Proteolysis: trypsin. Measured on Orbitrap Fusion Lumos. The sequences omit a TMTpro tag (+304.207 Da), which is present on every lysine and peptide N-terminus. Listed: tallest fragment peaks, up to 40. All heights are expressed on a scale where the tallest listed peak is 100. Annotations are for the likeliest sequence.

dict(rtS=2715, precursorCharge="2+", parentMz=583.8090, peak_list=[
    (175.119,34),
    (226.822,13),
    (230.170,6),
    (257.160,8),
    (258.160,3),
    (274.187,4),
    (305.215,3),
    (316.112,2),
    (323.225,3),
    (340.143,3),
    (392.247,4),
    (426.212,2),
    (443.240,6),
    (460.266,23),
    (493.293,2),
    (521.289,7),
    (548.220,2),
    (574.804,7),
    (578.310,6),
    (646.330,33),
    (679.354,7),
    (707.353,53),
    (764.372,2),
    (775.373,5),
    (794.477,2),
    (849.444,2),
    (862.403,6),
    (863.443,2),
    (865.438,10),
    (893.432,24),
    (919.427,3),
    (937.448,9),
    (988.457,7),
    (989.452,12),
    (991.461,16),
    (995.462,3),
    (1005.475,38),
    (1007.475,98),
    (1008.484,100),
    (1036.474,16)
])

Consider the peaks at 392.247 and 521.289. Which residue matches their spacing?
Peak-to-peak difference 129.042; matches glutamate (E), residue mass 129.043.

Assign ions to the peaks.
175.12 is y1+ +R, 274.19 is y2+ +V, 460.27 is y3+ +W, 646.33 is y5+ +GE, 775.37 is y6+ +E, 392.25 is b1+ +S, 521.29 is b2+ +E, 578.31 is b3+ +G, 707.35 is b4+ +E, 893.43 is b5+ +W, 257.16 is y2-NH3+, 443.24 is y3-NH3+, 493.29 is a2+, 679.35 is a4+, 865.44 is a5+, 574.80 is precursor-H2O++, 316.11 is internal EGE, 305.22 is intact tag

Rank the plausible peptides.
SEGEWVR - high, 99%

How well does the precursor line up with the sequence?
The m/z should be 583.8099 in theory, so the error is -1.5 ppm.

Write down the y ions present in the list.
y1, y2, y3, y5 and y6.

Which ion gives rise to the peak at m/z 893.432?
The peak at m/z 893.432 is the ion b5+, which here means the first 5 residues (SEGEW), charge 1+.